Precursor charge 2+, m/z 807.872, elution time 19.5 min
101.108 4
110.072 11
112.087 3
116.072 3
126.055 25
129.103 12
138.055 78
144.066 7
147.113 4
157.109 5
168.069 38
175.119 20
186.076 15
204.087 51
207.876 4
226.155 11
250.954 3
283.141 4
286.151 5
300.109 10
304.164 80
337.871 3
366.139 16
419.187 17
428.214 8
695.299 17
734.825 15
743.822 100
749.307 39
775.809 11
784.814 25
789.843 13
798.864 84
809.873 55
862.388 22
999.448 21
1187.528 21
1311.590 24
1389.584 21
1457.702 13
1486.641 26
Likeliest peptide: KPSDSTHITNDDER
Est. probability: 99%
Monoisotopic mass: 1613.7281 Da; Matched intensity: 59%; Backbone bonds with an ion: 9 of 13; Protein match: Structural maintenance of chromosomes flexible hinge domain-containing protein 1 (SMCHD1, A0A8V0X257); Location: 288-301; Order not shown by the fragments: S3-D4, S5-T6, T9-D11
Explained peaks: 175.119 (y1), 304.164 (y2), 419.187 (y3), 749.307 (y6), 862.388 (y7), 999.448 (y8), 1187.528 (y10), 1389.584 (y12), 695.299 (y12²⁺), 1486.641 (y13), 743.822 (y13²⁺), 226.155 (b2), 428.214 (b4), 1311.590 (b12), 157.109 (y1-H2O), 286.151 (y2-H2O), 734.825 (y13-H2O²⁺), 101.108 (a1), 798.864 (precursor-H2O²⁺), 110.072 (immonium H), 112.087 (immonium R-NH3)

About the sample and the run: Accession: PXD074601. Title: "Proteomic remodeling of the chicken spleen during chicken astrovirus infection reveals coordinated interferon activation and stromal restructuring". Species: Gallus gallus. Experimental condition: strain: specific-pathogen-free White Leghorn; material: spleen; time: 4 days post-infection. The enzyme used for digestion was trypsin. The measurements were made on Q Exactive.